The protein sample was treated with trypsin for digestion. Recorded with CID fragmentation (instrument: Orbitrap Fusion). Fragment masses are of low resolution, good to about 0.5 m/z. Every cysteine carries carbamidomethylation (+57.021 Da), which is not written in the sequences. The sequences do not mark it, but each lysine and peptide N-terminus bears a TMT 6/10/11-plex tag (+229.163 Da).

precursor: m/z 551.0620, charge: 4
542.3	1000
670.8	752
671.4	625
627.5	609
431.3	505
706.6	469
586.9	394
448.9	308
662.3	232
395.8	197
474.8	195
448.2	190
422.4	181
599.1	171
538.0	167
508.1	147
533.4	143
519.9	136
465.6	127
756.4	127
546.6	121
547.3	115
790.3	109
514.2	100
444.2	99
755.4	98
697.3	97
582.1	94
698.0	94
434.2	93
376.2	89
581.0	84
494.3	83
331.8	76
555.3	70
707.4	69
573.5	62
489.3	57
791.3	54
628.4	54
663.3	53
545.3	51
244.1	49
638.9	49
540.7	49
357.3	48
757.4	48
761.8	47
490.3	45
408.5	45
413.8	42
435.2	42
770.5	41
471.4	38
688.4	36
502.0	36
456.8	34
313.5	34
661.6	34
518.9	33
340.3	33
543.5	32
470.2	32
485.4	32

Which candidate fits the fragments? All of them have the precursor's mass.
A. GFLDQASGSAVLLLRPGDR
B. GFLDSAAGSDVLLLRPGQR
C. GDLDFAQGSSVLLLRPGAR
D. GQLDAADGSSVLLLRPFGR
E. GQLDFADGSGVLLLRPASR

Select A (GFLDQASGSAVLLLRPGDR). Match counts for b and y ions: 19 for A, 9 for B, 3 for C, 4 for D and 6 for E.

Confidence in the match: confident, 99%
Peak assignments: y13++ at 670.8, y12++ at 627.5, b6++ at 431.3, y14++ at 706.6, b4 at 662.3, y11++ at 599.1, b9-H2O++ at 538.0, y9++ at 519.9, b5 at 790.3, y15+++ at 514.2, y4 at 444.2, b2 at 434.2, y10++ at 555.3, b5 isotope at 791.3, b4 isotope at 663.3, y15++ at 770.5